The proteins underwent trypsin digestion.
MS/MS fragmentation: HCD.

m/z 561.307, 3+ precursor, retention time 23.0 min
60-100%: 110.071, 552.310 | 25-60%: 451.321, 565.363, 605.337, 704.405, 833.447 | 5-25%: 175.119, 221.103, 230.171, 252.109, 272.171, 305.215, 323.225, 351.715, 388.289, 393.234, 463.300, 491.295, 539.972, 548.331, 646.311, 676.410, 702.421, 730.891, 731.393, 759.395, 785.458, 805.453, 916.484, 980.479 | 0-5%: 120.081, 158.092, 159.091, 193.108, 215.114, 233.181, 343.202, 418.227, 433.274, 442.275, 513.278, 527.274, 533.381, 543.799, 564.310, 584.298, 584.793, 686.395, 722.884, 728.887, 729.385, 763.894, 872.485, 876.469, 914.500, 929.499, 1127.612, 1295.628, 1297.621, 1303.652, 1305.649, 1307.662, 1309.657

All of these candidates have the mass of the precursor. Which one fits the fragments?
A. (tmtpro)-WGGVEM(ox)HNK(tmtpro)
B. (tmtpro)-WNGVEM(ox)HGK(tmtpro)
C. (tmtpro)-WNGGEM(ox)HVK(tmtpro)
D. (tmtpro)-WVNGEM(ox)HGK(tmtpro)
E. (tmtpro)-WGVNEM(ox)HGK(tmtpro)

The peptide is (tmtpro)-WGGVEM(ox)HNK(tmtpro) (A). Ion matches (b and y): 9 for A, 3 for B, 3 for C, 3 for D and 2 for E.

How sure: 99%
Interpreted peaks: y1 +K(tmtpro) (451.321), y2 +N (565.363), y3 +H (702.421), y3(2+) (351.715), b1 +(tmtpro)-W (491.295), b3 +GG (605.337), b4 +V (704.405), b5 +E (833.447), b6 +M(ox) (980.479), y3-NH3(2+) (343.202), y4-CH4SO (785.458), y5-CH4SO (914.500), y8-CH4SO (1127.612), b4-H2O (686.395), b6-CH4SO (916.484), a1 (463.300), a4 (676.410), a5 (805.453), parent-CH4SO(3+) (539.972), internal HN (252.109), imm. H (110.071), imm. W (159.091), intact tag (305.215)